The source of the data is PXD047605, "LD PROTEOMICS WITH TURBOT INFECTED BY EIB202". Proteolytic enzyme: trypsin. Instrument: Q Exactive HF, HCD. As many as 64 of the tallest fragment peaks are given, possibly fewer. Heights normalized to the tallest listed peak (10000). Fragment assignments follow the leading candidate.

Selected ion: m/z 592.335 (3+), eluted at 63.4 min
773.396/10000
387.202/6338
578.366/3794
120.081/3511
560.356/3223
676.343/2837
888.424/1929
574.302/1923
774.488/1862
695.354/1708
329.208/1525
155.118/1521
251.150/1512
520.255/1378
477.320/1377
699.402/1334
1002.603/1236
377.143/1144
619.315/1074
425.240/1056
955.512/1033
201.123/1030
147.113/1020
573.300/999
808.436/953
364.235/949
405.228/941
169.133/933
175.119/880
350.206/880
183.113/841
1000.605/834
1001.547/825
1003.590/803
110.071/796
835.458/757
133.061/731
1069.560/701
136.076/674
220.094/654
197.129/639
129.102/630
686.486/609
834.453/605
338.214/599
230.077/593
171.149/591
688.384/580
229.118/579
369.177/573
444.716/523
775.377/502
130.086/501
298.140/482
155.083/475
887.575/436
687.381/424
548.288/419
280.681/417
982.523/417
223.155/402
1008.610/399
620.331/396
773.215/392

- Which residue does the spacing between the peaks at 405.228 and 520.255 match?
  The interval measures 115.027 and matches aspartate (D), residue mass 115.027.

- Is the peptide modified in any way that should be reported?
  No, nothing to report.

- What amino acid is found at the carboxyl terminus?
  It is arginine (R).

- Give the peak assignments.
  773.396 y7, 387.202 y7++, 578.366 b5, 560.356 b5-H2O, 676.343 y6, 888.424 y8, 774.488 b7, 329.208 b6-H2O++, 251.150 b2, 520.255 y4, 477.320 b4, 1002.603 b9, 425.240 int PVLD, 201.123 int LD-CO, 364.235 b3, 405.228 y3, 169.133 int PV-CO, 175.119 y1, 110.071 Imm-H, 197.129 int PV, 338.214 b6++, 229.118 int LD, 369.177 int DPGV, 444.716 y8++, 155.083 int PG, 887.575 b8, 280.681 b5-H2O++, 223.155 a2

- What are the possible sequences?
  HLLITPVLDPGVDMVR
How sure: 0.99

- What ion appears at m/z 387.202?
  mz=387.202; ion=y7++; description=the last 7 residues (PGVDMVR), charge 2+

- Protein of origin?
  alpha-glucosidase (si, A0A8D3C296), residues 725 to 740 (shared; other genes: 2).